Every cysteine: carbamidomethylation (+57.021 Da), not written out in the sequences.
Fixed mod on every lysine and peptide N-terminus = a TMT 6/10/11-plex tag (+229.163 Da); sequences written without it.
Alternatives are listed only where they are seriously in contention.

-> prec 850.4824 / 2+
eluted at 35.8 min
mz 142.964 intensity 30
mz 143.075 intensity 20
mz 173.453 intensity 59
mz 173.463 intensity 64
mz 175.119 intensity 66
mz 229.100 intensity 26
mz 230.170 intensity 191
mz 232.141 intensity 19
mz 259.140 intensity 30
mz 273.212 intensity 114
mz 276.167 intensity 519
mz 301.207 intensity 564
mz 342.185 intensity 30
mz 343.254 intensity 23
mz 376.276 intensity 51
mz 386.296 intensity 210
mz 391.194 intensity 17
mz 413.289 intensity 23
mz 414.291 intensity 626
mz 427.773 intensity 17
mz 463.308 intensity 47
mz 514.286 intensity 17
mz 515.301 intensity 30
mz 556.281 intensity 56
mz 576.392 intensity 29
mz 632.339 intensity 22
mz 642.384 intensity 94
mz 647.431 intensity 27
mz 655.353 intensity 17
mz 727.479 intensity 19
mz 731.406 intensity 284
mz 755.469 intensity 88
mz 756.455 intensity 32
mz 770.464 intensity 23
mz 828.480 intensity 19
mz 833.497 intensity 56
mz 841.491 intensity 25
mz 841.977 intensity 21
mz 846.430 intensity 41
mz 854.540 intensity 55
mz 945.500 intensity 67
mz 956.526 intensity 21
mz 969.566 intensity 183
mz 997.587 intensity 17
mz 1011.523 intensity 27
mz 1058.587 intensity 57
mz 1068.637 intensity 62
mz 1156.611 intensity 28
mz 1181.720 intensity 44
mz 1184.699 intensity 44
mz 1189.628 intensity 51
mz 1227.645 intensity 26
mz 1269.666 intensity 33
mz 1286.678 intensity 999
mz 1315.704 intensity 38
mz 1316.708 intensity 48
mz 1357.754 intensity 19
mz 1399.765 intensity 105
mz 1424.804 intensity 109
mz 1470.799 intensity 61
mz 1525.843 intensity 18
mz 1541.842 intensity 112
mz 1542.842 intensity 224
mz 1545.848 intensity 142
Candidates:
1. AIPMLVDVLQDTR (confidence 99%)
Precursor error: -2.3 ppm
Cleavages seen: 12 of 12
Source protein: Deoxyhypusine hydroxylase (DOHH, Q9BU89)
Position in protein: 70-82
Species: Homo sapiens
Measured neutral mass: 1698.950 Da
Fragment annotation:
1286.678  y11
414.291  b2
301.207  b1
276.167  y2
731.406  y6
386.296  a2
230.170  tag ion
969.566  b7
273.212  a1
1424.804  b11
1399.765  y12
642.384  b4
755.469  b5
945.500  y8
175.119  y1
1068.637  b8
1058.587  y9
556.281  int. PMLVD
854.540  b6
1189.628  y10
1181.720  b9
846.430  y7
342.185  int. IPM
259.140  y2-NH3
229.100  int. PM
632.339  y5
841.977  precursor-NH3^2
727.479  a5
1525.843  b12
391.194  y3
655.353  int. PMLVDV

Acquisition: The origin of the sample is Homo sapiens. Sample conditions: material: sperm from semen; clinical group: normal. The proteins underwent trypsin digestion. Spectra from Orbitrap Fusion, fragmentation method HCD.